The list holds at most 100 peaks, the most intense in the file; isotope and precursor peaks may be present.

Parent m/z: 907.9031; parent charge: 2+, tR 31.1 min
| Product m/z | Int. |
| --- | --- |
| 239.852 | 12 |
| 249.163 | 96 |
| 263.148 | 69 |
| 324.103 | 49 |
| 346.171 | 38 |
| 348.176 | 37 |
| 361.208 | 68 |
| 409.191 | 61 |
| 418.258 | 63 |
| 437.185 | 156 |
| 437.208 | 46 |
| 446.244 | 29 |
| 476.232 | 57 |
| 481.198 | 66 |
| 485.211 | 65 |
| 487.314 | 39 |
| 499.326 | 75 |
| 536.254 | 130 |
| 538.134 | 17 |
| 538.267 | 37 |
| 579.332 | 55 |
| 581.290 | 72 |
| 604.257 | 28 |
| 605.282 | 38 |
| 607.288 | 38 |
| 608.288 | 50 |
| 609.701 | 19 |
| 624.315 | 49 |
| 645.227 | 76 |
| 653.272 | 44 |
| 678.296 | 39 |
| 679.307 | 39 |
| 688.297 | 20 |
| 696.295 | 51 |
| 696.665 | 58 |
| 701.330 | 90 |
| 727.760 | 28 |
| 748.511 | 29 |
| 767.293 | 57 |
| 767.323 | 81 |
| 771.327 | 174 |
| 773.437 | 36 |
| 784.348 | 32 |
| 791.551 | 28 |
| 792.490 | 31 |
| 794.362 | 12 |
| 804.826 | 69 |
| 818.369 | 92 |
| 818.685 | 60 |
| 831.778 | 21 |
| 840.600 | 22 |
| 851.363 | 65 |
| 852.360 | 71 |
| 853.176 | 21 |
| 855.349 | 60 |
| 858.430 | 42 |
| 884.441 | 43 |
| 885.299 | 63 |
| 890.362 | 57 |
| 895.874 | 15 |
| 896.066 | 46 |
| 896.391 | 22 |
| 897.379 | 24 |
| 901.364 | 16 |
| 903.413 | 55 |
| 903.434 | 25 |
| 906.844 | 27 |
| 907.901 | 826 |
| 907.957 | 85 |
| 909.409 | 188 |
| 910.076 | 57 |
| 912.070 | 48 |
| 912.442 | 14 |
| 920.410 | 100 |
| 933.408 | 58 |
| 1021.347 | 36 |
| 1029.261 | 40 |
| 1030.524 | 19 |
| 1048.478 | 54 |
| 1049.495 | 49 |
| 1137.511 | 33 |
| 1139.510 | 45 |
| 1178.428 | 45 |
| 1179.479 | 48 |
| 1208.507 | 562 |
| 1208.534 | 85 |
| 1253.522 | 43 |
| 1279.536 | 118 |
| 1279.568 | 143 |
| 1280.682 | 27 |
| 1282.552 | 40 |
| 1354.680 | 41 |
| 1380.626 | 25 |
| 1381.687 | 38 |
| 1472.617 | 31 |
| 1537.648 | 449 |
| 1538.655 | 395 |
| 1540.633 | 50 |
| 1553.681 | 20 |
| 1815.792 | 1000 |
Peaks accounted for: y3 361.21, y4 476.23, y6 678.30, y8 920.41, y9 1048.48, y10 1208.51, y11 1279.54, y14++ 851.36, b3 437.19, b4 536.25, b5 607.29, b6 767.32, b9 1137.51, b13 1553.68, a2 249.16, a3 409.19, p++ 907.90
Best candidate: IYC[Carbamidomethyl]VAC[Carbamidomethyl]QELDSDVDK
Probability: 99%
Modifications: carbamidomethylation on C3 and carbamidomethylation on C6; Molecular formula: C75H119N19O29S2; Theoretical neutral mass: 1813.7863 Da; Cleavages seen: 10 of 14; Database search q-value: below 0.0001; Protein: Protein ZNRD2 (ZNRD2, O60232); Protein positions: 68-82; Residues whose order the peaks leave open: Y2-C3, E8-L9, D10-S11, D14-K15

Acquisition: Biological source: Homo sapiens. Sample details: strain: HEK293T; material: cell lysate; extract: TiO2 phosphopeptide enrichment. Peptides were generated by digestion with trypsin.